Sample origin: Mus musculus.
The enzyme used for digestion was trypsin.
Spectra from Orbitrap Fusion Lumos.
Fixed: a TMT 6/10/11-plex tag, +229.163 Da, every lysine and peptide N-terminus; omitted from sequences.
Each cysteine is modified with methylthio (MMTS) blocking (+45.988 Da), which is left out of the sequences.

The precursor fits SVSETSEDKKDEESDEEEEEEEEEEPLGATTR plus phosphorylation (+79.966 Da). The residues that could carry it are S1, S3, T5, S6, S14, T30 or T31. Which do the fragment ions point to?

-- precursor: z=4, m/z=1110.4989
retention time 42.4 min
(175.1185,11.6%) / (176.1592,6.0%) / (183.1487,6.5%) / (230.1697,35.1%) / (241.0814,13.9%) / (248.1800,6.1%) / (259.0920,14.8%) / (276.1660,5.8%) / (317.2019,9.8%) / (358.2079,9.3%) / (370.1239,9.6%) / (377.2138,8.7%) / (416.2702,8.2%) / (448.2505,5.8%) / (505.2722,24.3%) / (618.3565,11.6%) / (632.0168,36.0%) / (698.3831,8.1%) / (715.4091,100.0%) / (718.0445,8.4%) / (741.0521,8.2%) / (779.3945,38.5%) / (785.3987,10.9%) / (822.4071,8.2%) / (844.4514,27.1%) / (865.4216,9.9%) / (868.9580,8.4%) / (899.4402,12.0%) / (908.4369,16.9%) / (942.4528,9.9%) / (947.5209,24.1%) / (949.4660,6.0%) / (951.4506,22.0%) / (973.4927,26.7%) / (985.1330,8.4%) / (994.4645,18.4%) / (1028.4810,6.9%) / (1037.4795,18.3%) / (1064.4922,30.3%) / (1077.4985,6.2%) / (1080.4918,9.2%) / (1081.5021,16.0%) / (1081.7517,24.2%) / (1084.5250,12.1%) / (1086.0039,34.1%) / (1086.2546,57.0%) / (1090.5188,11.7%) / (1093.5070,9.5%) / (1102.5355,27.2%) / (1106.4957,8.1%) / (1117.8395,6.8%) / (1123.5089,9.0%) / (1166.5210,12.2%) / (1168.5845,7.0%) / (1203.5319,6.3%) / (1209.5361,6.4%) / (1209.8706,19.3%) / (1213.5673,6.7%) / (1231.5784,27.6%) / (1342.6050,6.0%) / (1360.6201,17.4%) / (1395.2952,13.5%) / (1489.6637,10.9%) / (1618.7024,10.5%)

Site: S14. Peptide: SVSETSEDKKDEES(+79.97)DEEEEEEEEEEPLGATTR. Compatible with b11^3+ at 632.0168, b11^2+ at 947.5209 and b8 at 1064.4922: S14. Not compatible: S6. b11^3+ at 632.0168, b11^2+ at 947.5209 and b8 at 1064.4922 can be explained by S14 but not by T5. Supporting ion data: b11^3+ at 632.0168, b11^2+ at 947.5209 and b8 at 1064.4922. Fit: S14, not S3.

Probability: 0.98
Annotation: 175.12 [y1], 276.17 [y2], 377.21 [y3], 448.25 [y4], 505.27 [y5], 618.36 [y6], 715.41 [y7], 358.21 [y7^2+], 844.45 [y8], 973.49 [y9], 1102.54 [y10], 1231.58 [y11], 1360.62 [y12], 1489.66 [y13], 1618.70 [y14], 317.20 [b1], 416.27 [b2], 949.47 [b7], 1064.49 [b8], 947.52 [b11^2+], 632.02 [b11^3+], 718.04 [b13^3+], 698.38 [y7-NH3], 1084.53 [y10-H2O], 1213.57 [y11-H2O], 1342.61 [y12-H2O], 1168.58 [b15-H3PO4^2+], 1086.00 [precursor-H3PO4^4+], 241.08 [int(EE-H2O)], 259.09 [int(EE)], 230.17 [intact tag], 1086.25 [precursor-H3PO4^4+ isotope]